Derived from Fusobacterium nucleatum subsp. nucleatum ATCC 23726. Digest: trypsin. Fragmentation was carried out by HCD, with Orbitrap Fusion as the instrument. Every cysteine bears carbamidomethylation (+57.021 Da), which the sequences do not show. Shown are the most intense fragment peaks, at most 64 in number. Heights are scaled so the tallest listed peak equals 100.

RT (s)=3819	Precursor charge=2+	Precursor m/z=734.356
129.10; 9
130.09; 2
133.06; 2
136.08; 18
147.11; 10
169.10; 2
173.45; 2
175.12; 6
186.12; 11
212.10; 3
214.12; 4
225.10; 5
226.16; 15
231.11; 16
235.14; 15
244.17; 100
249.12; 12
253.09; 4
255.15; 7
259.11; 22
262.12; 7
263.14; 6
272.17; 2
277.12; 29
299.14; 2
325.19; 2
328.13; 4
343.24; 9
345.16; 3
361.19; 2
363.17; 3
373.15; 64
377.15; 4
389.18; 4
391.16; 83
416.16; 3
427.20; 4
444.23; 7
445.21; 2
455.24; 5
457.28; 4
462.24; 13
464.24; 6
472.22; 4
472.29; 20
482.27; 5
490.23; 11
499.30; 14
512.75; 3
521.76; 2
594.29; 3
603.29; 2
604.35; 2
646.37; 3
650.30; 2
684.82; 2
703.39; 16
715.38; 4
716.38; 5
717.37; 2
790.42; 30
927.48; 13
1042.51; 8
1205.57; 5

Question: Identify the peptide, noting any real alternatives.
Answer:
  VYYN[+0.9840]HSGFPGGIR [near certain]

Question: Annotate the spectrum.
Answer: y1 +R = 175.12; y5 = 499.30; y6 +F = 646.37; y7 +G = 703.39; y8 +S = 790.42; y9 +H = 927.48; y9²⁺ = 464.24; y10 +N[+0.9840] = 1042.51; y10²⁺ = 521.76; y11 +Y = 1205.57; y11²⁺ = 603.29; y12²⁺ +Y = 684.82; b2 +VY = 263.14; y5-NH3 = 482.27; y9-H2O²⁺ = 455.24; y10-H2O²⁺ = 512.75; y11-H2O²⁺ = 594.29; a2 = 235.14; internal-PGG = 212.10; internal-PGGI = 325.19; internal-SGFP = 389.18; internal-YN[+0.9840]H = 416.16; Y immonium = 136.08